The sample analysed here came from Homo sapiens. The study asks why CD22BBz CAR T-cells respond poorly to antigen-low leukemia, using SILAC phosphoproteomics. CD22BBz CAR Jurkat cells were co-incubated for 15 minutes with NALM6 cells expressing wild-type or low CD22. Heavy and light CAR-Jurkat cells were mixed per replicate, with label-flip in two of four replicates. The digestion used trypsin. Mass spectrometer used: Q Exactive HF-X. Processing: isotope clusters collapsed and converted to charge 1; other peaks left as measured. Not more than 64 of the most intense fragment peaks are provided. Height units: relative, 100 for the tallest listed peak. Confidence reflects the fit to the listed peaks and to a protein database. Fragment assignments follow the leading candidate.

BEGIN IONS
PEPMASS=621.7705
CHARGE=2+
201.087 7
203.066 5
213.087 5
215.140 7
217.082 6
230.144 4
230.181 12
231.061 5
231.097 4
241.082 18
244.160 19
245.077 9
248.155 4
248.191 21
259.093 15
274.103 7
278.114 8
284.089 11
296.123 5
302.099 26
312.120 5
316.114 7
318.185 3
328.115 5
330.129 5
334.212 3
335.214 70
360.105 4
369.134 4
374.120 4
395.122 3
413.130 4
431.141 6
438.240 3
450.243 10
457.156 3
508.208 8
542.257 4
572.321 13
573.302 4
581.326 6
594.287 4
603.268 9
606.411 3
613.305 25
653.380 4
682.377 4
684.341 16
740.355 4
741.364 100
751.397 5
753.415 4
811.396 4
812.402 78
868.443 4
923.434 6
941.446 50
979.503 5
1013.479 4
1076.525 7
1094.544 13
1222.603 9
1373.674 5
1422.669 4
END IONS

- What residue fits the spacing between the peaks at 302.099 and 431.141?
  Observed difference: 129.042. Matching residue: glutamate (E). Residue mass: 129.043.

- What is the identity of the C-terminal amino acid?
  Arginine, symbol R.

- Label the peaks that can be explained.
  y3 +GPR[Label:13C(6)] at 335.21 | y4 +D at 450.24 | y5 +Y at 613.31 | y6 +A at 684.34 | y7 +G at 741.36 | y8 +A at 812.40 | y9 +E at 941.45 | b3 +DGE at 302.10 | b4 +E at 431.14 | y3-NH3 at 318.19 | y9-H2O at 923.43 | b3-H2O at 284.09 | b4-H2O at 413.13 | a3 at 274.10 | int(EA) at 201.09 | int(EE-CO) at 231.10 | int(EE-H2O) at 241.08 | int(EE) at 259.09 | int(EEA-H2O) at 312.12 | int(GEE) at 316.11 | int(EEA) at 330.13

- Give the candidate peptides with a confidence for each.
  DGEEAGAYDGPR[Label:13C(6)] [99%]

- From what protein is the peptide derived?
  Protein disulfide-isomerase A3 (PDIA3, P30101), residues 108 to 119.